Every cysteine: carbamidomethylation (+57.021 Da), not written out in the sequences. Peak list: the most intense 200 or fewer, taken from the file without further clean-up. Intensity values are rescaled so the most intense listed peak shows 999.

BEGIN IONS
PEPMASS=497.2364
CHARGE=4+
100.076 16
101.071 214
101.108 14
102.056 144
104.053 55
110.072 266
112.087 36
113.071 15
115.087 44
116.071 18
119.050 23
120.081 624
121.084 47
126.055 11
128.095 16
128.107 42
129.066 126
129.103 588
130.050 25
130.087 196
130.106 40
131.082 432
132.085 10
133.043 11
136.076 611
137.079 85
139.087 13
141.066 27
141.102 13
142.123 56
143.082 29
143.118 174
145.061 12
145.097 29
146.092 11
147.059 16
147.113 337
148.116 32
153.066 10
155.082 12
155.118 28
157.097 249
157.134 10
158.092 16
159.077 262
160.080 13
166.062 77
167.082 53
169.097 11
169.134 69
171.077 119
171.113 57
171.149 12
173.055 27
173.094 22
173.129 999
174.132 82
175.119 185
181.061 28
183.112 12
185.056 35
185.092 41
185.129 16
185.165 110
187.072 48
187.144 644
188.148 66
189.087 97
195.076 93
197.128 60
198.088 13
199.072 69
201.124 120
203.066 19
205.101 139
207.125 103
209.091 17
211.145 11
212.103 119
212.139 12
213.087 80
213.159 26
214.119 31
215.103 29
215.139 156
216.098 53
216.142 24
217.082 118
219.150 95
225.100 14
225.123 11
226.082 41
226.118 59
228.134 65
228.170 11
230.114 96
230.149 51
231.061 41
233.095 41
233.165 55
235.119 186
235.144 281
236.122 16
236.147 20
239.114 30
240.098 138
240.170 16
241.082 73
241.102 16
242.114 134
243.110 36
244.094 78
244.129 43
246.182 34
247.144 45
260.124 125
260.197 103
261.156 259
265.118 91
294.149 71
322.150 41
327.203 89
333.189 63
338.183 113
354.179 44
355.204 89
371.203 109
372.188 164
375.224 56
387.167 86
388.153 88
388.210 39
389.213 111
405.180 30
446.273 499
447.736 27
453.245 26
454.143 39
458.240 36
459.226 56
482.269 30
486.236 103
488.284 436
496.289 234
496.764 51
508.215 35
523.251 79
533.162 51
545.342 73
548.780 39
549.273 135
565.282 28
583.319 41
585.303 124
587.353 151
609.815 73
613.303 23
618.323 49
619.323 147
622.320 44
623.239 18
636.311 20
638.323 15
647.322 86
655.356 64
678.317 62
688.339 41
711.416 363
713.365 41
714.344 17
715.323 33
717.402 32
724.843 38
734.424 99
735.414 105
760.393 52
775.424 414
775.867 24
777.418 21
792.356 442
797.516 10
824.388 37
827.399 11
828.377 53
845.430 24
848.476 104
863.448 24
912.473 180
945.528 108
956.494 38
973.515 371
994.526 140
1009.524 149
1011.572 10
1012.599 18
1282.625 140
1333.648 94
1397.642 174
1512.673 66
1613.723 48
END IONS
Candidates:
1. SATITDDGESPHPLRDM(ox)K	confident, 99%
Chemical formula: C81H132N24O32S | Calculated mass: 1984.9160 Da | Share of listed intensity explained: 23% | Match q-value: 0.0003 | Protein match: Elongation factor 2 (Tb10.70.2650, Q38BE4) | Neutral mass: 1984.916 Da | Stretches of unproven order: S1-A2, P13-L14, R15-D16
Matched peaks: immonium K = 101.11 | immonium E = 102.06 | immonium M = 104.05 | immonium H = 110.07 | immonium R-NH3 = 112.09 | y1-H2O+ = 129.10 | y1-NH3+ = 130.09 | y1-H2O+ isotope = 130.11 | a2+ = 131.08 | a2+ isotope = 132.09 | b2-H2O+ = 141.07 | y1+ = 147.11 | y1+ isotope = 148.12 | b2+ = 159.08 | b2+ isotope = 160.08 | y2-CH4SO+ = 230.15 | b3-H2O+ = 242.11 | b3+ = 260.12 | y2+ = 294.15 | y6++ = 388.21 | y7-H2O++ = 447.74 | y9++ = 548.78 | y4+ = 565.28 | y10++ = 613.30 | y6-CH4SO+ = 711.42 | y7-CH4SO+ = 848.48 | y7+ = 912.47 | y8-CH4SO+ = 945.53 | y8+ = 1009.52 | y11+ = 1282.63 | y12-CH4SO+ = 1333.65 | y12+ = 1397.64 | y13+ = 1512.67 | y14+ = 1613.72

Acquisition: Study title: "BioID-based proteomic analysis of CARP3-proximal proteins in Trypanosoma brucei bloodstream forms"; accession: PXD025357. This one is from Trypanosoma brucei. Recorded for this sample: material: cells; time: bloodstream form. Protease for the digest: trypsin. The instrument used was Q Exactive. These are deconvoluted peaks, so an ion of higher charge, the precursor included, can appear at its 1+ m/z.